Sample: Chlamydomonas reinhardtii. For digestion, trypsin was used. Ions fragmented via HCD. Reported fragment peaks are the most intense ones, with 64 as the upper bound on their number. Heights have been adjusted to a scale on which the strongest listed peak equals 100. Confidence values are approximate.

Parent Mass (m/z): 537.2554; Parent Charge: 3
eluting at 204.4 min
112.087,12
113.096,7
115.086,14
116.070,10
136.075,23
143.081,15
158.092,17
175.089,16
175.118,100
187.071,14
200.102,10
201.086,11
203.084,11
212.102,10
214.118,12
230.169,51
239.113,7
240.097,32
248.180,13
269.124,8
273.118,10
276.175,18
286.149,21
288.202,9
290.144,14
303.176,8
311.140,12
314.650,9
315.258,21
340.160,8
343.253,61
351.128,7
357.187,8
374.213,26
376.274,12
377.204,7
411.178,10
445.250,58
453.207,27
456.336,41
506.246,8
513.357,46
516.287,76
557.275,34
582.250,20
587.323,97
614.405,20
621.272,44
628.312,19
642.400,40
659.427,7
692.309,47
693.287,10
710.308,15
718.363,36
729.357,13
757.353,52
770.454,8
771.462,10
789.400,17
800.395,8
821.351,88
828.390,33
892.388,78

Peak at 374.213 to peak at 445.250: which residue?
The separation is 71.037, consistent with alanine (A) at residue mass 71.037.

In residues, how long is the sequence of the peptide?
The peptide is 13 residues long.

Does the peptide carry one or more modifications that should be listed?
Modified: yes (a TMT 6/10/11-plex tag on the N-terminus and oxidation on M1).

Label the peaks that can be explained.
ion	m/z
y1	175.118
y2	303.176
y3	374.213
y4	445.250
y5	516.287
y6	587.323
y7	718.363
y8	789.400
b1	377.204
b2	506.246
b3	621.272
b4	692.309
b5	821.351
b6	892.388
y1-NH3	158.092
y2-NH3	286.149
y3-NH3	357.187
b3-CH4SO	557.275
b4-CH4SO	628.312
b5-CH4SO	757.353
b6-CH4SO	828.390
int. AA-CO	115.086
int. AA	143.081
int. AM-CO	175.089
int. DA	187.071
int. AQ	200.102
int. AE	201.086
int. AM	203.084
int. AAA	214.118
imm R-NH3	112.087
tag ion	230.169

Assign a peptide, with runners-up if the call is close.
[+229.1629]-M[+15.9949]EDAEAMAAAAQR
Estimated probability: 0.99
Runners-up: n/a
Probably mixed in: [+229.1629]-IIGEQQQEYDR (3+, m/z 536.61): y2 290.144, y3 453.207, b2 456.336, b3 513.357, y4 582.250, b4 642.400, y5 710.308, b5 770.454